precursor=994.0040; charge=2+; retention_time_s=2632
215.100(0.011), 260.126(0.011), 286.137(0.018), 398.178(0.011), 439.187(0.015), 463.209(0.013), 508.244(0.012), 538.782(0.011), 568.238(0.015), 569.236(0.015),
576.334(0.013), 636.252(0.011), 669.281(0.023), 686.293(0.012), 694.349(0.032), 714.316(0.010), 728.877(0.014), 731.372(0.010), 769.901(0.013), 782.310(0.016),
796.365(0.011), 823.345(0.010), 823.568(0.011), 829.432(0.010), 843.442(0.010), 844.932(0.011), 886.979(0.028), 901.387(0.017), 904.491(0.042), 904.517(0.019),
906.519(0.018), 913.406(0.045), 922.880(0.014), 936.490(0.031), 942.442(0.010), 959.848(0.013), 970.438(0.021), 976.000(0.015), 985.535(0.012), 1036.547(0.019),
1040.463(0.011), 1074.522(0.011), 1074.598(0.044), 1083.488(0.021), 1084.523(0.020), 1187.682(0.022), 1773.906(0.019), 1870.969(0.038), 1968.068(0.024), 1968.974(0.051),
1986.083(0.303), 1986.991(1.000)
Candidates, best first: {"DVSHETMIGLPLSVGEFR": "99%"}
Mods: none; Calculated monoisotopic mass: 1985.9881 Da; Error: +2.7 ppm; Share of listed intensity explained: 61%; Protein: DUF2491 domain-containing protein (CCNA_02449, A0A0H3C9T3); Position in protein: 199-216; Organism: Caulobacter vibrioides; Precursor neutral mass: 1985.993 Da; Order not fixed by the main ion series: P11-L12, S13-V14, G15-R18
Fragment annotation:
| m/z | ion |
|---|---|
| 508.244 | y4 |
| 694.349 | y6 |
| 904.491 | y8 |
| 1074.598 | y10 |
| 1187.682 | y11 |
| 843.442 | y15^2 |
| 936.490 | y17^2 |
| 215.100 | b2 |
| 439.187 | b4 |
| 568.238 | b5 |
| 669.281 | b6 |
| 913.406 | b8 |
| 970.438 | b9 |
| 782.310 | b7-H2O |
| 731.372 | b14-H2O^2 |
| 942.442 | a9 |
| 1986.991 | parent |

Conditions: Material from Caulobacter vibrioides NA1000 was analysed. Enzyme: trypsin. Spectra were acquired on timsTOF Pro.